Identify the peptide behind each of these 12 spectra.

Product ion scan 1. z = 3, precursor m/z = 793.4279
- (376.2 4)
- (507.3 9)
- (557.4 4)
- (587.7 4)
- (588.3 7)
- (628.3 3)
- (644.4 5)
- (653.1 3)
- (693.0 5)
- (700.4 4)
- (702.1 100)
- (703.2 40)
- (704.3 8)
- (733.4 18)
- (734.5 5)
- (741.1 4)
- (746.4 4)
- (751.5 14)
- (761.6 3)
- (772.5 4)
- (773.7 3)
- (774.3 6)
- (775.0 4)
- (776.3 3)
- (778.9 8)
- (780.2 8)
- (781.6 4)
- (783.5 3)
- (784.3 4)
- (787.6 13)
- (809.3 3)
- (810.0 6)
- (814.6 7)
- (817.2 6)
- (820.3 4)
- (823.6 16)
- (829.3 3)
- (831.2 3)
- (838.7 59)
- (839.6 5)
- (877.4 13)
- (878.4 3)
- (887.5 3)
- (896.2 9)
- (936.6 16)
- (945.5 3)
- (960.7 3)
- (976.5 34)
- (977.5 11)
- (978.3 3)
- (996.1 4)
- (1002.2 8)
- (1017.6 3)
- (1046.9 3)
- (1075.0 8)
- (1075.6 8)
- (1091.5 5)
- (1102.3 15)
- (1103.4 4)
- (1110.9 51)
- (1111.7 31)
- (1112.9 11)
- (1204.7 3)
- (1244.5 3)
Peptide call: [TMT6plex]-GTAEDGGK[TMT6plex]LDVGSPEMK[TMT6plex]
Probability correct: 99%
Lower-ranked matches: -
Elemental formula: C93[13C]12H175N22[15N]3O34S
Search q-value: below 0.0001
Assigned peaks: 376.2 -> y1; 507.3 -> y2; 588.3 -> b4; 644.4 -> b9^2; 702.1 -> b10^2; 733.4 -> y4; 734.5 -> y4 isotope; 751.5 -> b11^2; 780.2 -> b12^2; 781.6 -> y10^2; 787.6 -> precursor-18^3; 810.0 -> y11^2; 823.6 -> b13^2; 838.7 -> y12^2; 877.4 -> y6; 878.4 -> y6 isotope; 896.2 -> y13^2; 936.6 -> b15^2; 960.7 -> y14^2; 976.5 -> y7; 977.5 -> y7 isotope; 996.1 -> y15^2; 1091.5 -> y8; 1204.7 -> y9

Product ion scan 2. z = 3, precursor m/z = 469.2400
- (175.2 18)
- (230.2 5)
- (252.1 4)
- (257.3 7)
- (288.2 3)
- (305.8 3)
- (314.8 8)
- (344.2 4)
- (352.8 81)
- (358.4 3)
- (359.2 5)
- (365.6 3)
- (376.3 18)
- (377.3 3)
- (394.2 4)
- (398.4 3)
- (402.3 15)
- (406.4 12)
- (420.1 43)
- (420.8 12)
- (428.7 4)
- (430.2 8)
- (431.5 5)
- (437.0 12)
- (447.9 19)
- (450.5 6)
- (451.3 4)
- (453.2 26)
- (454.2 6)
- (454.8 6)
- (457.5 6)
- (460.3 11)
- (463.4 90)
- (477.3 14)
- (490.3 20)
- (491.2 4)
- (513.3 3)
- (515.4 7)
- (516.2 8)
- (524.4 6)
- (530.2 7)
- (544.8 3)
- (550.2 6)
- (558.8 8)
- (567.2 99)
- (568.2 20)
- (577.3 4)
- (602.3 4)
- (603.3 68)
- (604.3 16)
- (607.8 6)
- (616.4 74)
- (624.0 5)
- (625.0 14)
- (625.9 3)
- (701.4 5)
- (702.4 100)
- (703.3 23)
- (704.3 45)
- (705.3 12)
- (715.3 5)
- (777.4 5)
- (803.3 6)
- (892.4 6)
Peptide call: [TMT6plex]-EMIVHNYDR
Probability correct: 99%
Lower-ranked matches: -
Elemental formula: C58[13C]4H97N16[15N]O18S
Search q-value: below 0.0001
Assigned peaks: 175.2 -> y1; 352.8 -> y5^2; 359.2 -> b1; 402.3 -> y6^2; 420.1 -> b5^2; 453.2 -> y3; 454.2 -> y3 isotope; 463.4 -> precursor-18^3; 477.3 -> b6^2; 490.3 -> b2; 491.2 -> b2 isotope; 524.4 -> y8^2; 558.8 -> b7^2; 567.2 -> y4; 568.2 -> y4 isotope; 603.3 -> b3; 604.3 -> b3 isotope; 616.4 -> b8^2; 702.4 -> b4; 703.3 -> b4 isotope; 704.3 -> y5; 705.3 -> y5 isotope; 803.3 -> y6

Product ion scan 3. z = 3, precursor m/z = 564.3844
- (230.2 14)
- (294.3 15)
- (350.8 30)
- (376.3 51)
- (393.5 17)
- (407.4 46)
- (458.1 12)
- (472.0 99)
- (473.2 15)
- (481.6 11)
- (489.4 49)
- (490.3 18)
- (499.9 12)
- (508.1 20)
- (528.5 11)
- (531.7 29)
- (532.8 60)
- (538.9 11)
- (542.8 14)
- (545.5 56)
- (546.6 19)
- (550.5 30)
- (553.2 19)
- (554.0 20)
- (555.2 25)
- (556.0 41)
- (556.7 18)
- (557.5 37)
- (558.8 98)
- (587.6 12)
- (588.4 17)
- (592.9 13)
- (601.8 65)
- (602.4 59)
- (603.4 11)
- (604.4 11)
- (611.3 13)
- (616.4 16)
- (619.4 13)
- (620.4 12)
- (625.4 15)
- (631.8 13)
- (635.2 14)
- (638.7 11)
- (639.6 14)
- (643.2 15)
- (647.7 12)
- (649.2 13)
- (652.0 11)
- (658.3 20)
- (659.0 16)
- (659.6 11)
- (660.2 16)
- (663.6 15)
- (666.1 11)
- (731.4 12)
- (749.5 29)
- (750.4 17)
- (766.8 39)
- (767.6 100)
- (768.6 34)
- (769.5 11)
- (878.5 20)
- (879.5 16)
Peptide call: [TMT6plex]-K[TMT6plex]LIEFLLK[TMT6plex]
Probability correct: 99%
Lower-ranked matches: -
Elemental formula: C74[13C]12H146N13[15N]3O17
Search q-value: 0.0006
Assigned peaks: 294.3 -> b1^2; 350.8 -> b2^2; 376.3 -> y1; 407.4 -> b3^2; 472.0 -> b4^2; 489.4 -> y2; 490.3 -> y2 isotope; 545.5 -> b5^2; 601.8 -> b6^2; 602.4 -> y3; 603.4 -> y3 isotope; 658.3 -> b7^2; 749.5 -> y4; 750.4 -> y4 isotope; 878.5 -> y5

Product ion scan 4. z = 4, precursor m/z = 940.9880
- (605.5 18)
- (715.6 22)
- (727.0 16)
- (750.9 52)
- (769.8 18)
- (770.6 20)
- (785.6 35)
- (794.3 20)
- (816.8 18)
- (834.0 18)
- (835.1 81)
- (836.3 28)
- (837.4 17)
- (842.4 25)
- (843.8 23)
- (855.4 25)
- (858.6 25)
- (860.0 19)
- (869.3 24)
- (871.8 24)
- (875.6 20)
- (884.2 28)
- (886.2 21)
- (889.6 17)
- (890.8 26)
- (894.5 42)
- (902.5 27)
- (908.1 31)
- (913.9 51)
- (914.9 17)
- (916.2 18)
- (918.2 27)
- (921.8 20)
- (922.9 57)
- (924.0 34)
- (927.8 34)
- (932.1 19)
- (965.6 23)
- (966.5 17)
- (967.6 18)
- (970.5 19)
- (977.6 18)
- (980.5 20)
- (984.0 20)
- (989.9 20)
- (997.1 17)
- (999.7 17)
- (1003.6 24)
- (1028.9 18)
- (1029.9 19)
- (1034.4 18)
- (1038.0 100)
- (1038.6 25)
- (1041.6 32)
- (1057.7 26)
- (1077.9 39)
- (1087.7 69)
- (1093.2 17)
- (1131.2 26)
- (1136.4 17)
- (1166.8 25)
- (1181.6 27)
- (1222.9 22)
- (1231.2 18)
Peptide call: [TMT6plex]-GTQLLLDAC[Carbamidomethyl]VEASVPAFIYSSSTGVAGPNSYK[TMT6plex]
Probability correct: 90%
Lower-ranked matches: -
Elemental formula: C162[13C]8H268N38[15N]2O53S
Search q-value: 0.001
Assigned peaks: 894.5 -> y6; 927.8 -> b16^2; 965.6 -> y7; 966.5 -> y7 isotope; 970.5 -> b7; 1038.0 -> y18^2; 1041.6 -> b8; 1087.7 -> y19^2; 1166.8 -> y21^2; 1231.2 -> y22^2

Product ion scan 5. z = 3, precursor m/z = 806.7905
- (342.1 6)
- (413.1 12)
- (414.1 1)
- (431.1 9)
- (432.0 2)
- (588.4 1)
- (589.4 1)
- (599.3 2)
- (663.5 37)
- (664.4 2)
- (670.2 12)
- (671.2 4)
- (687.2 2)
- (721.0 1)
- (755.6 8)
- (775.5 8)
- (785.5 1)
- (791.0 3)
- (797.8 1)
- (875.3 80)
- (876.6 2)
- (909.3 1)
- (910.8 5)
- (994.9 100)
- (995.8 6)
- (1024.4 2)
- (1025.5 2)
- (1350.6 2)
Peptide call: [Acetyl]-SETAPAAPAAPAPAEK[TMT6plex]TPIK[TMT6plex]
Probability correct: 90%
Lower-ranked matches: -
Elemental formula: C103[13C]8H182N24[15N]2O33
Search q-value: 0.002
Assigned peaks: 342.1 -> b3-18; 413.1 -> b4-18; 414.1 -> b4-18 isotope; 431.1 -> b4; 432.0 -> b4 isotope; 663.5 -> y16^3; 670.2 -> b7; 671.2 -> b7 isotope; 755.6 -> y10^2; 791.0 -> y11^2; 875.3 -> y13^2; 909.3 -> b10; 910.8 -> y14^2; 994.9 -> y16^2

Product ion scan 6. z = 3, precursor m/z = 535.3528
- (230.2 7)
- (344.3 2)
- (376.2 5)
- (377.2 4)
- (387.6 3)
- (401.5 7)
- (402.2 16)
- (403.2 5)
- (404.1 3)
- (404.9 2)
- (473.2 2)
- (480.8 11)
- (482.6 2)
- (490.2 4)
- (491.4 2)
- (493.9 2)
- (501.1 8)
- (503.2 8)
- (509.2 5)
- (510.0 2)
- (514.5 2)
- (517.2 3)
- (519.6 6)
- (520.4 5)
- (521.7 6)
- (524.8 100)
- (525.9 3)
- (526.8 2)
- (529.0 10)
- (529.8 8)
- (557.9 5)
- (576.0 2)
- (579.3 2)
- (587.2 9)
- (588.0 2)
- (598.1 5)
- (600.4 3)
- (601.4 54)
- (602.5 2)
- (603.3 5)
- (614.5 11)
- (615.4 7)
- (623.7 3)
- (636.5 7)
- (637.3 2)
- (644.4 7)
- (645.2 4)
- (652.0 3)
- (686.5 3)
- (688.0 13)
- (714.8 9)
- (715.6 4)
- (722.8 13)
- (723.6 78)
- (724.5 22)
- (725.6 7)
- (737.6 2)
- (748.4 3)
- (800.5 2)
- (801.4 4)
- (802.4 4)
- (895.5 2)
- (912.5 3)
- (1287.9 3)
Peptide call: [TMT6plex]-FLLK[TMT6plex]GPNK[TMT6plex]
Probability correct: 90%
Lower-ranked matches: -
Elemental formula: C68[13C]12H133N14[15N]3O16
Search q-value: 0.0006
Assigned peaks: 376.2 -> y1; 480.8 -> b4^2; 501.1 -> y5^2 or b5-17^2; 587.2 -> y3; 588.0 -> y3 isotope; 603.3 -> b3; 614.5 -> y7^2; 644.4 -> y4; 645.2 -> y4 isotope

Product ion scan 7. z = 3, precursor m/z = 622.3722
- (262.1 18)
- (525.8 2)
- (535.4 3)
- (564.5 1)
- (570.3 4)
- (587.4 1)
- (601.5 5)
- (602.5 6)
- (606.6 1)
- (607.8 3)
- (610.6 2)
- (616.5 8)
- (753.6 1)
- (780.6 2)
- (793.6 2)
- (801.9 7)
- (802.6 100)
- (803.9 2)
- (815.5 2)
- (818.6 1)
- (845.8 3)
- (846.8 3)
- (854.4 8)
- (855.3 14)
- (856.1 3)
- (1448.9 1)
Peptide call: [TMT6plex]-K[TMT6plex]VENTK[TMT6plex]TDSR
Probability correct: 90%
Lower-ranked matches: -
Elemental formula: C71[13C]12H144N19[15N]3O25
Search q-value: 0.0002
Assigned peaks: 262.1 -> y2; 525.8 -> y7^2; 535.4 -> b8^3; 587.4 -> b1; 616.5 -> precursor-18^3; 802.6 -> b8^2; 815.5 -> b3

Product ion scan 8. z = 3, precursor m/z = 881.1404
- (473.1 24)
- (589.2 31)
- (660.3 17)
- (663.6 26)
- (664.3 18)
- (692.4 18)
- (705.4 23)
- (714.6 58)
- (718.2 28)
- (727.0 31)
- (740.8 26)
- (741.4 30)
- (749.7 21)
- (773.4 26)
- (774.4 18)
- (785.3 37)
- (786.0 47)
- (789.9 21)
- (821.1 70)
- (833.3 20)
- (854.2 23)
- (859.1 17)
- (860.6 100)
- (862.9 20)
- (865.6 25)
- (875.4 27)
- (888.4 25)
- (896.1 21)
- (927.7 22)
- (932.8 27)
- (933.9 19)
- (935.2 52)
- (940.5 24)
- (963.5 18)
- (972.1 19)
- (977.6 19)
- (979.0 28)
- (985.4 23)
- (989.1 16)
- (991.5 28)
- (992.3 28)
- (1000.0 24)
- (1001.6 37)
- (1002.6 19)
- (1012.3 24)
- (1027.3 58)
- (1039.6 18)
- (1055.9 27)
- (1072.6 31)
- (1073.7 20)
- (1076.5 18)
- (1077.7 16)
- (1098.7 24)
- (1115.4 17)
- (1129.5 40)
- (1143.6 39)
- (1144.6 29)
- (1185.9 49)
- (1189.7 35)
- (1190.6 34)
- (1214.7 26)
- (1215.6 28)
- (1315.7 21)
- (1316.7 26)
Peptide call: [TMT6plex]-AC[Carbamidomethyl]QGMSVIIHTAAALDIAGFLPR
Probability correct: 99%
Lower-ranked matches: -
Elemental formula: C114[13C]4H194N31[15N]O32S2
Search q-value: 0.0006
Assigned peaks: 589.2 -> b3 or y5; 660.3 -> y6 or y19-18^3; 705.4 -> b11-18^2; 714.6 -> b11^2; 727.0 -> y14^2; 773.4 -> y7; 785.3 -> b13^2; 821.1 -> b14^2; 875.4 -> precursor-18^3; 888.4 -> y8; 935.2 -> b16^2; 963.5 -> b7; 991.5 -> b17^2; 1001.6 -> y9; 1002.6 -> y9 isotope; 1027.3 -> y20^2 or b18^2; 1072.6 -> y10; 1073.7 -> y10 isotope; 1076.5 -> b8; 1129.5 -> b20^2; 1143.6 -> y11; 1144.6 -> y11 isotope; 1185.9 -> b21^2; 1189.7 -> b9; 1214.7 -> y12; 1315.7 -> y13

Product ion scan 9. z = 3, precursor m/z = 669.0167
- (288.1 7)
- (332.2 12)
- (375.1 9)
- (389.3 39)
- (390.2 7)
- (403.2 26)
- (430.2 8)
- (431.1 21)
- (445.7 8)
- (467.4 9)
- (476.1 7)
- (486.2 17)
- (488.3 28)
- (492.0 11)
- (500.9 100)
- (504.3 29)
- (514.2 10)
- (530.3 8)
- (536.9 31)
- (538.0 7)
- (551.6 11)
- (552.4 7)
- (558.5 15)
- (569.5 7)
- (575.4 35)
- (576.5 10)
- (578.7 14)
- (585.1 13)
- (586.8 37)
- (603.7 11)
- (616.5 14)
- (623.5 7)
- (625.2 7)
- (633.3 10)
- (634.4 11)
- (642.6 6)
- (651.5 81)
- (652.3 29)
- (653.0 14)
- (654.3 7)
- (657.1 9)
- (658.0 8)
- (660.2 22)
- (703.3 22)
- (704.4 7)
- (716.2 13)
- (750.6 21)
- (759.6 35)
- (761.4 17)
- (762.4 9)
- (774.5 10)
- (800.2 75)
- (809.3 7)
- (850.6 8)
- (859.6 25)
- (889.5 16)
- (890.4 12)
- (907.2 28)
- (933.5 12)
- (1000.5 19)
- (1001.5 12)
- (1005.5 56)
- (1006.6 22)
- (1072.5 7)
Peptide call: [TMT6plex]-VFVGEEDPEAQSVTLR
Probability correct: 99%
Lower-ranked matches: -
Elemental formula: C85[13C]4H142N21[15N]O30
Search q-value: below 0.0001
Assigned peaks: 389.3 -> y3; 390.2 -> y3 isotope; 488.3 -> y4; 500.9 -> y9^2; 558.5 -> y10^2; 575.4 -> y5 or b3; 616.5 -> b9^2; 703.3 -> y6; 704.4 -> y6 isotope; 716.2 -> y13^2 or b11^2; 750.6 -> b12-18^2; 759.6 -> b12^2; 761.4 -> b5; 762.4 -> b5 isotope; 774.5 -> y7; 800.2 -> b13-18^2; 850.6 -> b14-18^2; 859.6 -> b14^2; 1000.5 -> y9; 1001.5 -> y9 isotope; 1005.5 -> b7; 1006.6 -> b7 isotope

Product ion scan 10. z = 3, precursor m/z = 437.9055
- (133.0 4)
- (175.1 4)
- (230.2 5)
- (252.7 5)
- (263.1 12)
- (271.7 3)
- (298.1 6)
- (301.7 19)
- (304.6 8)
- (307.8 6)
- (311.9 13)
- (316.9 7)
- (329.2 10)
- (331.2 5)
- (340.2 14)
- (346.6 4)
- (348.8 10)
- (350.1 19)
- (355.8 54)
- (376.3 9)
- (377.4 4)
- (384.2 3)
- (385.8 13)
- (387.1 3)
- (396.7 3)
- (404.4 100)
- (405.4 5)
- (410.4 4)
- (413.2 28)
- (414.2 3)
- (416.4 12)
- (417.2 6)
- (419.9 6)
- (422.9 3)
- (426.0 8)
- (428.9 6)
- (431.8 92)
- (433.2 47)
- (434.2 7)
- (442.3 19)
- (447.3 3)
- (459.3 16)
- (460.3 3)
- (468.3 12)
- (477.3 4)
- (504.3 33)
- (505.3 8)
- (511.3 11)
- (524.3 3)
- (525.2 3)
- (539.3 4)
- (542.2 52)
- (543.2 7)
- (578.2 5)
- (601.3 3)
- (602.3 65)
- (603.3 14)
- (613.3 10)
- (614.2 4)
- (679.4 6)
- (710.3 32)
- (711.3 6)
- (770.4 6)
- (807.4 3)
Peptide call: [TMT6plex]-VLC[Carbamidomethyl]PAETHR
Probability correct: 99%
Lower-ranked matches: -
Elemental formula: C53[13C]4H95N16[15N]O16S
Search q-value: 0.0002
Assigned peaks: 175.1 -> y1; 263.1 -> y4-17^2 or y4-18^2; 271.7 -> y4^2; 301.7 -> b3^2; 329.2 -> b1; 350.1 -> b4^2; 355.8 -> y6^2; 385.8 -> b5^2; 413.2 -> y3; 431.8 -> precursor-18^3; 442.3 -> b2; 542.2 -> y4; 543.2 -> y4 isotope; 602.3 -> b3; 603.3 -> b3 isotope; 613.3 -> y5; 614.2 -> y5 isotope; 710.3 -> y6; 711.3 -> y6 isotope; 770.4 -> b5

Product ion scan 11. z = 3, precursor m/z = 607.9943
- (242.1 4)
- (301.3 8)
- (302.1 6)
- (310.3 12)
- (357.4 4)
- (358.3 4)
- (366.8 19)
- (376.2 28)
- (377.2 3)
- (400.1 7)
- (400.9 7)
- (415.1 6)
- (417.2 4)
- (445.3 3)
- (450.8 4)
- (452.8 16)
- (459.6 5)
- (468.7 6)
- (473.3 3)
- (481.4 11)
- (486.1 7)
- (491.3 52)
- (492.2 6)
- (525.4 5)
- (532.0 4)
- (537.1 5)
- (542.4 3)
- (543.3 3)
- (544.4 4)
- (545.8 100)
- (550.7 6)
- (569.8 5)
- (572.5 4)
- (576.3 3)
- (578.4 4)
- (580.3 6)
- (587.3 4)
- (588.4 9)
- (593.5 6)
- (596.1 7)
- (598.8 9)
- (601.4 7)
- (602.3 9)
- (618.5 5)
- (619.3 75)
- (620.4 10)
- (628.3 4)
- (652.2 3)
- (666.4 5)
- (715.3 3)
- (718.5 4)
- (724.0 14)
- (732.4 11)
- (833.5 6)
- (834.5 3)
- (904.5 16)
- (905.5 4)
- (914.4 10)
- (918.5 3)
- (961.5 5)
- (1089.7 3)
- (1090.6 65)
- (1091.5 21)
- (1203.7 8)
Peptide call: [TMT6plex]-NFINDAGEIQDK[TMT6plex]
Probability correct: 99%
Lower-ranked matches: -
Elemental formula: C74[13C]8H130N18[15N]2O26
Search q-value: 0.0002
Assigned peaks: 310.3 -> y3^2; 366.8 -> y4^2; 376.2 -> y1; 377.2 -> y1 isotope; 452.8 -> b6^2; 481.4 -> b7^2; 491.3 -> y2 or b2; 545.8 -> b8^2; 576.3 -> a3; 587.3 -> b3-17; 619.3 -> y3; 620.4 -> y3 isotope; 718.5 -> b4; 724.0 -> b11^2; 732.4 -> y4; 833.5 -> b5; 834.5 -> b5 isotope; 904.5 -> b6; 905.5 -> b6 isotope; 918.5 -> y6; 961.5 -> b7; 1090.6 -> b8; 1091.5 -> b8 isotope; 1203.7 -> b9

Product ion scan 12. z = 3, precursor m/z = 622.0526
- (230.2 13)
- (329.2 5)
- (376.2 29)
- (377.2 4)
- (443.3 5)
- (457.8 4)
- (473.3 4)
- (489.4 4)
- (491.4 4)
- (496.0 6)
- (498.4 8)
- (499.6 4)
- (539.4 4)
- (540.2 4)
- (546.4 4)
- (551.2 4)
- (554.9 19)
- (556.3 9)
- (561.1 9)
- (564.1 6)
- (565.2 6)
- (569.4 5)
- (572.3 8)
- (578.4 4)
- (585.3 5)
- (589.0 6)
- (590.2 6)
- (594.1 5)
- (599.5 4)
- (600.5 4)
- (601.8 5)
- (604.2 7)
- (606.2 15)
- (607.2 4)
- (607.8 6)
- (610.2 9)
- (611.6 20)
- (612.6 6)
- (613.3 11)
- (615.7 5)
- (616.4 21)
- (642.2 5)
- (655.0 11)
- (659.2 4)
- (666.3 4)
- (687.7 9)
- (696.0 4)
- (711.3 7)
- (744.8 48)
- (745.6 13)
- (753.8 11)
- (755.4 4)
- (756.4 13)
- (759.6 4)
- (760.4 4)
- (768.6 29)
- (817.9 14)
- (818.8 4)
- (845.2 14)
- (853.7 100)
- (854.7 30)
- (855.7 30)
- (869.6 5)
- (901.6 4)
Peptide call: [TMT6plex]-VNLAELFK[TMT6plex]DK[TMT6plex]
Probability correct: 99%
Lower-ranked matches: -
Elemental formula: C78[13C]12H149N16[15N]3O22
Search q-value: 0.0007
Assigned peaks: 329.2 -> b1; 376.2 -> y1; 377.2 -> y1 isotope; 443.3 -> b2; 473.3 -> y2-18; 554.9 -> y5^2; 556.3 -> b3; 616.4 -> precursor-18^3; 655.0 -> y7^2; 687.7 -> b8^2; 744.8 -> b9^2; 756.4 -> b5; 768.6 -> y9^2; 869.6 -> b6

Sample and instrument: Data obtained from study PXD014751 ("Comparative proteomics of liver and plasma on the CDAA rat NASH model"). Species of origin: Rattus norvegicus. Sample details: strain: Han Wistar (RjHan:WI); time: 12 weeks on diet; diet: CDAA and CSAA animals mixed in one TMT plex. Peptides were generated by digestion with trypsin. Acquisition details: instrument Orbitrap Fusion Lumos, fragmentation CID. Fragments were measured at unit resolution, so match them within 0.5 m/z.